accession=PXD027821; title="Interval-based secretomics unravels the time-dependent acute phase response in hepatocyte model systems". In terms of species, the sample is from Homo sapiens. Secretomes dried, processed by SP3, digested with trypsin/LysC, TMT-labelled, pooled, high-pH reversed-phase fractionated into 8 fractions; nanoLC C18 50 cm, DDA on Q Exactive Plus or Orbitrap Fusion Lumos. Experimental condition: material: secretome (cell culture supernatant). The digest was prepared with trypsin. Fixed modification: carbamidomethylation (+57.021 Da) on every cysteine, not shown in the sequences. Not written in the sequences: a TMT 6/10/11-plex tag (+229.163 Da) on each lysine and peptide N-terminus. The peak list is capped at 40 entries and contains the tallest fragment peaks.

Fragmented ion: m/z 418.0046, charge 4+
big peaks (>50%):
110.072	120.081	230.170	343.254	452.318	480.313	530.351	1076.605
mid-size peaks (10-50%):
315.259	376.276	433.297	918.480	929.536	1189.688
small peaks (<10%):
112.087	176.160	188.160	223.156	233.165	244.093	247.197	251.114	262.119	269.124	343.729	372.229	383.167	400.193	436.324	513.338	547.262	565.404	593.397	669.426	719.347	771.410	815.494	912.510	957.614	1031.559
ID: IHIFNERPGK (prob. 99%)
Mods: only the fixed ones
Theoretical neutral mass: 1667.9877 Da
Precursor mass error: +1.0 ppm
Share of listed intensity explained: 92%
Backbone bonds with an ion: 9 of 9
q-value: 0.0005
Protein's organism: Homo sapiens
What each peak is: 376.276 = y1, 433.297 = y2, 530.351 = y3, 343.729 = y4 2+, 815.494 = y5, 929.536 = y6, 1076.605 = y7, 1189.688 = y8, 343.254 = b1, 480.313 = b2, 593.397 = b3, 669.426 = y4-NH3, 912.510 = y6-NH3, 315.259 = a1, 452.318 = a2, 565.404 = a3, 244.093 = internal NE, 262.119 = internal FN, 400.193 = internal NER, 547.262 = internal FNER, 110.072 = immonium H, 112.087 = immonium R-NH3, 120.081 = immonium F, 230.170 = tag ion